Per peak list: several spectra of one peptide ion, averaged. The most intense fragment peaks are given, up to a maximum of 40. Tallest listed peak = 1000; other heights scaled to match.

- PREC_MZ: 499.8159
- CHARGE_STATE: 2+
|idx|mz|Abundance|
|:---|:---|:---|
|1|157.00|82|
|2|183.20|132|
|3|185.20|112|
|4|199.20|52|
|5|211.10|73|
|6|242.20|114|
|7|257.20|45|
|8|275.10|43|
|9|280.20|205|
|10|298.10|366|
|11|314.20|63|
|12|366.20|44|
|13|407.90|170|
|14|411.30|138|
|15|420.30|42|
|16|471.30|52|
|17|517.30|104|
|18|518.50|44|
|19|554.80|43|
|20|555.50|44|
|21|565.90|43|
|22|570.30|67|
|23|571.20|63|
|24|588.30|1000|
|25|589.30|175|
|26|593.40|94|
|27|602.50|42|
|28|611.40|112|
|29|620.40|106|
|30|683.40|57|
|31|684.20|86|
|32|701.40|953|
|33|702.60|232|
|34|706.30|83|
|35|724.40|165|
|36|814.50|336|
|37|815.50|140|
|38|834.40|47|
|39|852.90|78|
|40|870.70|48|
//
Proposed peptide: SPIIAELKK
Confidence in the match: 0.99
Chemical formula: C46H83N11O13; Theoretical neutral mass: 997.6172 Da; Bond coverage: 6 of 8; Protein: Heat shock protein 90 homolog (swo1, P41887); Taxon: Schizosaccharomyces pombe
Peaks accounted for:
a2: 157.00
b2: 185.20
y2-H2O: 257.20
y2: 275.10
b3-H2O: 280.20
b3: 298.10
y7++: 407.90
b4: 411.30
y4: 517.30
y5-H2O: 570.30
y5: 588.30
y5 isotope: 589.30
b6-H2O: 593.40
b6: 611.40
y6-H2O: 683.40
y6: 701.40
y6 isotope: 702.60
b7-H2O: 706.30
b7: 724.40
y7: 814.50
y7 isotope: 815.50
b8-H2O: 834.40

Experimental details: The sample material stems from Schizosaccharomyces pombe. Fragmentation technique: CID. MS2 resolution: low (0.5 m/z tolerance).